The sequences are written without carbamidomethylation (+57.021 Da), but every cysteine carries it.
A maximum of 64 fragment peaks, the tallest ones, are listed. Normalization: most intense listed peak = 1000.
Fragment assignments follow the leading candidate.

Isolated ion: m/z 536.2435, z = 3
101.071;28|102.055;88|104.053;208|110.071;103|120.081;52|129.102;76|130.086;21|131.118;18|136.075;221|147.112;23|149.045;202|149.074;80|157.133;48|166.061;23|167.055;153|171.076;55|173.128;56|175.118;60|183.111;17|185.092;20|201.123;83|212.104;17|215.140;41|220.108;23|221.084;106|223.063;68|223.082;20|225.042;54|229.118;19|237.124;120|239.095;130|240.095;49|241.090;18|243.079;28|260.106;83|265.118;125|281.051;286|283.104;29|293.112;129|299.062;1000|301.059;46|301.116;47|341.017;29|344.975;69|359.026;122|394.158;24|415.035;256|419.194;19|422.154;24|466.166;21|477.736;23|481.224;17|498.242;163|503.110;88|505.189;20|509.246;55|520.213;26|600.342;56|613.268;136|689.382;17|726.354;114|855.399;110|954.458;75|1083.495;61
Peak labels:
175.118	y1
498.242	y4
613.268	y5
726.354	y6
855.399	y7
954.458	y8
477.736	y8²⁺
1083.495	y9
260.106	b2
419.194	y7-H2O²⁺
243.079	b2-NH3
394.158	int(TYE)
101.071	imm(Q)
102.055	imm(E)
104.053	imm(M)
110.071	imm(H)
136.075	imm(Y)
Likeliest peptide: MQTYEVELDGHER, 99%
Chemical formula: C67H103N19O25S | Calculated mass: 1605.7093 Da | Share of listed intensity explained: 28% | Precursor neutral mass: 1605.709 Da | Order taken from the database: M1-Q2, T3-Y4, G10-E12

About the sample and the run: The enzyme used for digestion was trypsin. MS/MS on Q Exactive HF, fragmentation by HCD.